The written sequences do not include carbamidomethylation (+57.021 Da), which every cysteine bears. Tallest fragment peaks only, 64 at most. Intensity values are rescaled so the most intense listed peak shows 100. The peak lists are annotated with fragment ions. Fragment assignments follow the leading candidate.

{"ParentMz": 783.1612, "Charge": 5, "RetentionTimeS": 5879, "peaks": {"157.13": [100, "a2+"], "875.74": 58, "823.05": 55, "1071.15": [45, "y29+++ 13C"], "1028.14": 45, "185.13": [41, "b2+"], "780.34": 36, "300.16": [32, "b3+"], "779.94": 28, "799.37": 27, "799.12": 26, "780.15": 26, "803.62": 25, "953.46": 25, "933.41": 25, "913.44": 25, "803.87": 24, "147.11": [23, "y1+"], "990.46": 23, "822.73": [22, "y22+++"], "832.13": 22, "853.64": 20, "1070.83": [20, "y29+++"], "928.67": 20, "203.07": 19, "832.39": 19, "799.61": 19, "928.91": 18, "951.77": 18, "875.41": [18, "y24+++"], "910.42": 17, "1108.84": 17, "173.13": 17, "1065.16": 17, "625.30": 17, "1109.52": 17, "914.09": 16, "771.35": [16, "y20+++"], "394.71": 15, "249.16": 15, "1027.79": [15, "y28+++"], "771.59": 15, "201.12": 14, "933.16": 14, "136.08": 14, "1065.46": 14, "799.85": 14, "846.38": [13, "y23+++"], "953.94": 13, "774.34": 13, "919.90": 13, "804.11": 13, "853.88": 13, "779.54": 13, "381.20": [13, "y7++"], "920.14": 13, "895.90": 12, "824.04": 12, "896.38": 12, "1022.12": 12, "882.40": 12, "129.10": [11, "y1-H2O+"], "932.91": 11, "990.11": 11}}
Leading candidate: ALDSN[+0.9840]SLENDDLSAPGREPGHFNPESREDTRGGNEK (very low) or ALDSNSLEN[+0.9840]DDLSAPGREPGHFNPESREDTRGGNEK (very low) or ALDSNSLENDDLSAPGREPGHFN[+0.9840]PESREDTRGGNEK (very low) or ALDSNSLENDDLSAPGREPGHFNPESREDTRGGN[+0.9840]EK (very low)
Organism: Homo sapiens

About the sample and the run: The sample was sourced from Homo sapiens. Sample conditions: material: colorectal tissue, microdissected cells (FFPE); clinical group: adenoma. The proteins had been digested by trypsin. Fragmentation method: HCD.